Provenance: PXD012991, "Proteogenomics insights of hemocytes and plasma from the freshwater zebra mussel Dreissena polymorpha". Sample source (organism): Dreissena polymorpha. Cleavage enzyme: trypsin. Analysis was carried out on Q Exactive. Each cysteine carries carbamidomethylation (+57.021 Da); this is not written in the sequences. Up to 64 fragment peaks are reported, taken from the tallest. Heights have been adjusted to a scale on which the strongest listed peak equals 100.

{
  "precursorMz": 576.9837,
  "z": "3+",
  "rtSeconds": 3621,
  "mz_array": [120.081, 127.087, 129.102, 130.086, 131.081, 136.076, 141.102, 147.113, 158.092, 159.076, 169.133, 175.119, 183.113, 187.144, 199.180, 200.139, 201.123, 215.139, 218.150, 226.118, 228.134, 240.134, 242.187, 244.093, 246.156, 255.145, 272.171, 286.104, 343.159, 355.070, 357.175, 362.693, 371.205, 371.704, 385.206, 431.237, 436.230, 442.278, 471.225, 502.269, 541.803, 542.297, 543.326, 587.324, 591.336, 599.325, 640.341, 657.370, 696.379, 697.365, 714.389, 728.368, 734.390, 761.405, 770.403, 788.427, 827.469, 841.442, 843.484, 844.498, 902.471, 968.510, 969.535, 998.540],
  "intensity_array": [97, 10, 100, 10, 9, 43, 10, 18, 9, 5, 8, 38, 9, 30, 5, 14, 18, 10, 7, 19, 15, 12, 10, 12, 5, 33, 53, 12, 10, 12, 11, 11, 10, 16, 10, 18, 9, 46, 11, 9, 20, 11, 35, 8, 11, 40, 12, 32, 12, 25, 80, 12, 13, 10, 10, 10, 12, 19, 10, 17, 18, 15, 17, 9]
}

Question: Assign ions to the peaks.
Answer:
y1 175.119
y2 272.171
y4 442.278
y5 543.326
y6 657.370
y7 714.389
y8 827.469
y10 998.540
b2 242.187
b7 788.427
b8 902.471
y1-17 158.092
y2-17 255.145
y6-17 640.341
y7-18 696.379
y7-17 697.365
int TG-28 131.081
int TG 159.076
int LN-28 200.139
int LN 228.134
int DLN 343.159
immonium F 120.081

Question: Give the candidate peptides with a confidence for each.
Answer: LKDLNFGNLGNTGIPR
Confidence: 0.98

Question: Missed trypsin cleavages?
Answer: missed=1; after K2.

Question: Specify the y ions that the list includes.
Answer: y1, y2, y4, y5, y6, y7, y8 and y10.

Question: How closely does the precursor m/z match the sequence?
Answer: -1.5 ppm, based on a calculated m/z of 576.9846.